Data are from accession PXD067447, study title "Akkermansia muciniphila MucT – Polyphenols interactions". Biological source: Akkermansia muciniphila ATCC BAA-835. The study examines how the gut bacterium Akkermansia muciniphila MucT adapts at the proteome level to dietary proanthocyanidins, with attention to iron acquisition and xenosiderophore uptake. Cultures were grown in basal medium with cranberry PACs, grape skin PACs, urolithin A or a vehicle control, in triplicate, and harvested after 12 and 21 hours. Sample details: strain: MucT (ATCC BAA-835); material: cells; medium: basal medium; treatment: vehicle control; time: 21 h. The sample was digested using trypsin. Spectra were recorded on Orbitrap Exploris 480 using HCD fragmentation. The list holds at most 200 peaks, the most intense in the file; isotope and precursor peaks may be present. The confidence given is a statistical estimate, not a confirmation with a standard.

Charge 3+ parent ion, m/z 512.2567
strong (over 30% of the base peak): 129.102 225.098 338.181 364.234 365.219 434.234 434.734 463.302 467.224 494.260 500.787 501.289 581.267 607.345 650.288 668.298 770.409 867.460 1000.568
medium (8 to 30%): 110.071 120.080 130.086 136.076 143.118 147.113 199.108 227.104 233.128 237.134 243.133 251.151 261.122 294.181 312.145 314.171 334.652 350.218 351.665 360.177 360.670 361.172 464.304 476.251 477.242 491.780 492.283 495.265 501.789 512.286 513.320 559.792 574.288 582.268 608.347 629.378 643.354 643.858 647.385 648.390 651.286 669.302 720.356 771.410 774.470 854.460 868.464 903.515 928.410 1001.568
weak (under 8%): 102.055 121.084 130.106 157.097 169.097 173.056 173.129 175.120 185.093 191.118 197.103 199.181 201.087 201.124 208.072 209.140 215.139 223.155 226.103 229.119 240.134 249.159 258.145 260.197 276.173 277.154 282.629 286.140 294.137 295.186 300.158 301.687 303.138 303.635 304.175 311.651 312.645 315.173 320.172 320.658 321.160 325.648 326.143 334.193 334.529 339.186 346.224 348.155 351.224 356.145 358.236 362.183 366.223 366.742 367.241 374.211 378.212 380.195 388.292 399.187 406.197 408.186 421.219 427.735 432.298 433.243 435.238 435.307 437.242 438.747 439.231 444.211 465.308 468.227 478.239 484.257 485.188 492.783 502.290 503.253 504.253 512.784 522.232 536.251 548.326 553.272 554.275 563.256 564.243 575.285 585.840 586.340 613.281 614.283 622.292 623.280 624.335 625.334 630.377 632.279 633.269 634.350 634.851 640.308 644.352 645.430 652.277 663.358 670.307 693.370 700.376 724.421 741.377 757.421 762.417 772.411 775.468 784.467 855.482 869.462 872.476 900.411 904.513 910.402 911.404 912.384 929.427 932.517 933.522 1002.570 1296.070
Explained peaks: y1 = 147.113, y2 = 294.181, y3 = 365.219, y4 = 494.260, y5 = 607.345, y5^2 = 304.175, y6 = 770.409, y7 = 867.460, y7^2 = 434.234, b2 = 225.098, b3 = 338.181, b4 = 467.224, b5 = 581.267, b6 = 668.298, b6^2 = 334.652, b8 = 928.410, y1-H2O = 129.102, y1-NH3 = 130.086, y2-NH3 = 277.154, y4-H2O = 476.251, b3-H2O = 320.172, b5-H2O = 563.256, b5-NH3 = 564.243, b6-H2O = 650.288, b6-H2O^2 = 325.648, b6-NH3^2 = 326.143, b8-H2O = 910.402, a2 = 197.103, a4 = 439.231, a5 = 553.272, a6 = 640.308, int(SP-CO) = 157.097, int(SP) = 185.093, int(EA) = 201.087, int(LE-CO) = 215.139, int(HL-CO) = 223.155, int(PY-CO) = 233.128, int(LE) = 243.133, int(HL) = 251.151, int(PY) = 261.122, int(LEA) = 314.171, int(SPY) = 348.155, int(HLE-H2O) = 362.183, int(HLE) = 380.195, int(YLE) = 406.197, int(LENS) = 444.211, int(PYLE) = 503.253, int(PYLEA) = 574.288, immonium E = 102.055, immonium H = 110.071, immonium F = 120.080, immonium Y = 136.076, immonium F 13C = 121.084, y1-H2O 13C = 130.106, b2 13C = 226.103, y2 13C = 295.186, int(LEA) 13C = 315.173, b3 13C = 339.186, y3 13C = 366.223, y7^2 13C = 434.734, y7^2 13C2 = 435.238, b4 13C = 468.227, y4 13C = 495.265, int(PYLE) 13C = 504.253, a5 13C = 554.275, b5 13C = 582.268, y5 13C = 608.347, b6-H2O 13C = 651.286, b6 13C = 669.302, b6 13C2 = 670.307, y6 13C = 771.410, y6 13C2 = 772.411, y7 13C = 868.464, y7 13C2 = 869.462
Putative peptide: SHLENSPYLEAFK
Probability correct: 99%
Close rivals: none
Modified residues: none; Chemical formula: C70H103N17O22; Theoretical neutral mass: 1533.7464 Da; Matched intensity: 55%; Bond coverage: 11 of 12; Source protein: Chaperone protein HtpG (htpG, B2UP42); Location: 425-437; Species: Akkermansia muciniphila; Precursor neutral mass: 1533.748 Da
Likely co-fragmented peptide: ILHVPSLDGLPEEEKKLK [z=4] - y2 = 260.197, b3 = 364.234, y3 = 388.292, b4 = 463.302, y5 = 645.430, b6 = 647.385, y6 = 774.470, y7 = 903.515, b9 = 932.517, y8 = 1000.568